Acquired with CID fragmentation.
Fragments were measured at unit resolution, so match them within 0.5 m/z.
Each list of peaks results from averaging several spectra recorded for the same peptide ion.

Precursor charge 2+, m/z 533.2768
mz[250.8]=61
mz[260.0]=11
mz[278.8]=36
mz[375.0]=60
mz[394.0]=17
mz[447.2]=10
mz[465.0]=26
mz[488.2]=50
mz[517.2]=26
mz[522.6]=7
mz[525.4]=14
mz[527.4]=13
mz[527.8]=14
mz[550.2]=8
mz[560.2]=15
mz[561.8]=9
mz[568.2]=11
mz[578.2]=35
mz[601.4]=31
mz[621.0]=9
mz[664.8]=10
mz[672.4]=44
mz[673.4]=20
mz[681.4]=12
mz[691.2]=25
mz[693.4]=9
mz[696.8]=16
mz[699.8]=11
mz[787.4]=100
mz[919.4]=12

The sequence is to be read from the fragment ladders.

Neutral precursor mass: 1064.539 Da, from m/z 533.2768 at charge 2+.

y series, C-terminal end first, starting from the mass of water plus a proton (19.018):
y2 260.0: +241.0 = perhaps K/Q + L/I (order unknown)
y3 375.0: +115.0 = D
y4 488.2: +113.2 = L/I
y5 601.4: +113.2 = L/I
y6 672.4: +71.0 = A
y7 787.4: +115.0 = D
Between the last y ion and the whole peptide (MH+): 278.1 = perhaps D + Y, or F + M, or M + M(+15.99) (order unknown)

b ions: N-terminus first, starting mass one proton (1.007):
b2 278.8: +277.8 = perhaps D + Y, or F + M, or M + M(+15.99) (order unknown)
b3 394.0: +115.2 = D
b4 465.0: +71.0 = A
b5 578.2: +113.2 = L/I
b6 691.2: +113.0 = L/I
b8 919.4: +228.2 = perhaps D + L/I, or E + V, or M + P, or N + N (order unknown)
How far from the last b ion to MH+ minus water? 128.1 = K/Q

b 919.4 plus y 260.0 differs from the neutral mass plus two protons by 112.8 = L/I

Putting the steps together: {277.8}DALLDL(K/Q). This is not a full sequence. Any L could be I.

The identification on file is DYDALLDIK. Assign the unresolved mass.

Gap 277.8 -> DY (278.090)
Total: 1064.539 Da calculated, 1064.539 Da from the precursor.

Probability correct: 99%
Peak assignments: 250.8 is a2, 260.0 is y2, 278.8 is b2, 375.0 is y3, 394.0 is b3, 465.0 is b4, 488.2 is y4, 560.2 is b5-18, 578.2 is b5, 601.4 is y5, 672.4 is y6, 673.4 is y6 M+1, 691.2 is b6, 787.4 is y7, 919.4 is b8